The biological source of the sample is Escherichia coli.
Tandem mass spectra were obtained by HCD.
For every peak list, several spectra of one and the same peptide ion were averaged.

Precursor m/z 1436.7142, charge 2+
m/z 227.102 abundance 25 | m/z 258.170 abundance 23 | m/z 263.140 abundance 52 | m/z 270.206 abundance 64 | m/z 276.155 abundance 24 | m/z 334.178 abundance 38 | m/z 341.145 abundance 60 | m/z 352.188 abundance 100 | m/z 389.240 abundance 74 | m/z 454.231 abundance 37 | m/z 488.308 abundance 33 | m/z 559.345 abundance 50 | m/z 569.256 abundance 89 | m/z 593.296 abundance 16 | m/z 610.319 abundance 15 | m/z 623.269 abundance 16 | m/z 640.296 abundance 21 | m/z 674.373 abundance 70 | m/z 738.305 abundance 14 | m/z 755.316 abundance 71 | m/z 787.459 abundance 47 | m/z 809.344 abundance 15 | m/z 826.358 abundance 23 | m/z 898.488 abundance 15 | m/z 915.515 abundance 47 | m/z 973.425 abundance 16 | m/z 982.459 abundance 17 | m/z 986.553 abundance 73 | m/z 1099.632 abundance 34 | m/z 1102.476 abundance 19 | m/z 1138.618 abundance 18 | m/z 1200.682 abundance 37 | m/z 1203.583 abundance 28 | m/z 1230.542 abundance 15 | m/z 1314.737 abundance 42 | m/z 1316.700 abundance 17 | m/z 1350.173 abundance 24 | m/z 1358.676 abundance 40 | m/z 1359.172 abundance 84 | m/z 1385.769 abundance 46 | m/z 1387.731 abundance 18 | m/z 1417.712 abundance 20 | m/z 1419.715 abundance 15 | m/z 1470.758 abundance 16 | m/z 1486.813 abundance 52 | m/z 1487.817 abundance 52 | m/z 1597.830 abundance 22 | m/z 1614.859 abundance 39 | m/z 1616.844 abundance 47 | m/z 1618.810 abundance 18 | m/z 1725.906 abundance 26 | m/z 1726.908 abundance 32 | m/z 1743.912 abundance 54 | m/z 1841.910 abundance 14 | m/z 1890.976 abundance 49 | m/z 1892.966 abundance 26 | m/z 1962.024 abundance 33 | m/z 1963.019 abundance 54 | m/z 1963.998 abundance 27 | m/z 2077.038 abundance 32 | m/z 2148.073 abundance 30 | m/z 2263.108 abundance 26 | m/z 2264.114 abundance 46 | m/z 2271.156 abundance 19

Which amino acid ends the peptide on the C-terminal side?
K = lysine.

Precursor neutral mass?
Neutral mass = 2 × (m/z − 1.00728) = 2871.414 Da.

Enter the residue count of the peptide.
27 residues in total.

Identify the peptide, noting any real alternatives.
{"GVPENLDADAFEQTANTLAQIDAVLEK": 0.99}

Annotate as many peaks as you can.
{"227.102": "internal-PE", "276.155": "y2", "341.145": "internal-PEN", "389.240": "y3", "454.231": "internal-PENL", "488.308": "y4", "559.345": "y5", "569.256": "internal-PENLD", "593.296": "b6-NH3", "610.319": "b6", "640.296": "internal-PENLDA", "674.373": "y6", "787.459": "y7", "898.488": "y8-NH3", "915.515": "y8", "982.459": "b10", "986.553": "y9", "1099.632": "y10", "1200.682": "y11", "1314.737": "y12", "1350.173": "y25-NH3++", "1358.676": "y25++", "1359.172": "y25++ 13C", "1385.769": "y13", "1486.813": "y14", "1487.817": "y14 13C", "1597.830": "y15-NH3", "1614.859": "y15", "1725.906": "y16-H2O", "1726.908": "y16-NH3", "1743.912": "y16", "1890.976": "y17", "1962.024": "y18", "1963.019": "y18 13C", "1963.998": "y18 13C2", "2077.038": "y19", "2148.073": "y20", "2263.108": "y21", "2264.114": "y21 13C"}

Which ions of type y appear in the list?
y2, y3, y4, y5, y6, y7, y8, y9, y10, y11, y12, y13, y14, y15, y16, y17, y18, y19, y20, y21 and y25.

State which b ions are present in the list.
b6 and b10.

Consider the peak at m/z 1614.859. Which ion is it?
m/z 1614.859 corresponds to y15, i.e. the last 15 residues (QTANTLAQIDAVLEK), charge 1+.